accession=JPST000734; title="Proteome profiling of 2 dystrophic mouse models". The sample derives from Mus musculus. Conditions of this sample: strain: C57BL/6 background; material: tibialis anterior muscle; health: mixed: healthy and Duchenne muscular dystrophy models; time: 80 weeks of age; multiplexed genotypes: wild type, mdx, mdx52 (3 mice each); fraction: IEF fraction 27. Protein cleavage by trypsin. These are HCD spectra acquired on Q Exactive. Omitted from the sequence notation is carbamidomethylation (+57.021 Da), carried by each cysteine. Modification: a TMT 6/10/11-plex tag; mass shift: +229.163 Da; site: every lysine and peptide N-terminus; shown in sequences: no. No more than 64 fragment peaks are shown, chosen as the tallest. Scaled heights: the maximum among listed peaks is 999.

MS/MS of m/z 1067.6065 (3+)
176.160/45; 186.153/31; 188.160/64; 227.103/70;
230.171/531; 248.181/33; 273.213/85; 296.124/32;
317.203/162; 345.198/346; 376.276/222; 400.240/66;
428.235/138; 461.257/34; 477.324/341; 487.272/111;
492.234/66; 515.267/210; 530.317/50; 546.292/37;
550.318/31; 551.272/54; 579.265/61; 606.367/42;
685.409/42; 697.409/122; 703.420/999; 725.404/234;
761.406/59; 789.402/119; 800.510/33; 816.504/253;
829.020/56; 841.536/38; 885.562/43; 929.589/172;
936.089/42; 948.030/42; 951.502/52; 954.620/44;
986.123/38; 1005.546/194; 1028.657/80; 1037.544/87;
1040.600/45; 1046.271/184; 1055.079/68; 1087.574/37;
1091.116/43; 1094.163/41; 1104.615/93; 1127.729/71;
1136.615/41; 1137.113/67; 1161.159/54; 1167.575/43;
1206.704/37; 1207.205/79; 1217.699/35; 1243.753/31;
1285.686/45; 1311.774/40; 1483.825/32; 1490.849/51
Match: DM(+15.99)SPLPESEVTLGKDVVILPETK
Conf.: 0.99
Elemental formula: C134[13C]12H245N28[15N]3O45S | Theoretical neutral mass: 3199.7870 Da | Explained intensity: 77% | Cleavages seen: 16 of 22 | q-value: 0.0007 | Organism: Mus musculus | Precursor neutral mass: 3199.798 Da | Stretches of unproven order: P4-L5, P6-V10, K14-D15
Peaks accounted for:
176.160/45 = unassigned; 186.153/31 = unassigned; 188.160/64 = unassigned; 227.103/70 = int. PE;
230.171/531 = intact tag; 248.181/33 = unassigned; 273.213/85 = unassigned; 296.124/32 = unassigned;
317.203/162 = a1; 345.198/346 = b1; 376.276/222 = y1; 400.240/66 = y5-NH3^2+;
428.235/138 = b2-CH4SO; 461.257/34 = unassigned; 477.324/341 = y2; 487.272/111 = unassigned;
492.234/66 = b2; 515.267/210 = b3-CH4SO; 530.317/50 = int. GKD; 546.292/37 = unassigned;
550.318/31 = unassigned; 551.272/54 = a3; 579.265/61 = b3; 606.367/42 = y3;
685.409/42 = y4-H2O; 697.409/122 = unassigned; 703.420/999 = y4; 725.404/234 = b5-CH4SO;
761.406/59 = a5; 789.402/119 = b5; 800.510/33 = y10^2+; 816.504/253 = y5;
829.020/56 = y11^2+; 841.536/38 = unassigned; 885.562/43 = y12^2+; 929.589/172 = y6;
936.089/42 = y13^2+; 948.030/42 = unassigned; 951.502/52 = b7-CH4SO; 954.620/44 = unassigned;
986.123/38 = unassigned; 1005.546/194 = unassigned; 1028.657/80 = y7; 1037.544/87 = b15^2+;
1040.600/45 = unassigned; 1046.271/184 = parent-CH4SO^3+; 1055.079/68 = unassigned; 1087.574/37 = unassigned;
1091.116/43 = unassigned; 1094.163/41 = unassigned; 1104.615/93 = unassigned; 1127.729/71 = y8;
1136.615/41 = b17^2+; 1137.113/67 = b17^2+ iso1; 1161.159/54 = unassigned; 1167.575/43 = b9-CH4SO;
1206.704/37 = y18^2+; 1207.205/79 = y18^2+ iso1; 1217.699/35 = unassigned; 1243.753/31 = unassigned;
1285.686/45 = unassigned; 1311.774/40 = y20^2+; 1483.825/32 = unassigned; 1490.849/51 = unassigned